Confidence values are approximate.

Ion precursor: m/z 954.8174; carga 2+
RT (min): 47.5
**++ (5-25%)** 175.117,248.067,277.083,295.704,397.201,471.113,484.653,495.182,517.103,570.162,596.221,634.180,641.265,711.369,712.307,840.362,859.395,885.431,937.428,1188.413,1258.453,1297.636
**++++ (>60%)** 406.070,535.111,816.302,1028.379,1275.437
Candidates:
1) C(+39.99)DM(+15.99)EVSC(+57.02)PDGYTC(+57.02)C(+57.02)R, probability 75%
Peaks accounted for: [(175.117, "y_1"), (248.067, "SC(+57.02) internal"), (277.083, "M(+15.99)E internal"), (406.070, "b_3"), (471.113, "b_4-64"), (495.182, "y_3"), (517.103, "b_4-18"), (535.111, "b_4"), (596.221, "y_4"), (634.180, "b_5"), (816.302, "y_6"), (1028.379, "y_8"), (1188.413, "y_9"), (1275.437, "y_10")]

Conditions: The biological material was derived from Homo sapiens. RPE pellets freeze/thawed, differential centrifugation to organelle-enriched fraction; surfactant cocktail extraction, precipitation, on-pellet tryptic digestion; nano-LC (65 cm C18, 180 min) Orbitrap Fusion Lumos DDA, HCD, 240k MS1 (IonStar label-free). Sample conditions: material: retinal pigment epithelium, organelle-enriched fraction; clinical group: early AMD (Minnesota Grading System stage 2). Enzyme: trypsin. Instrument = Orbitrap Fusion Lumos.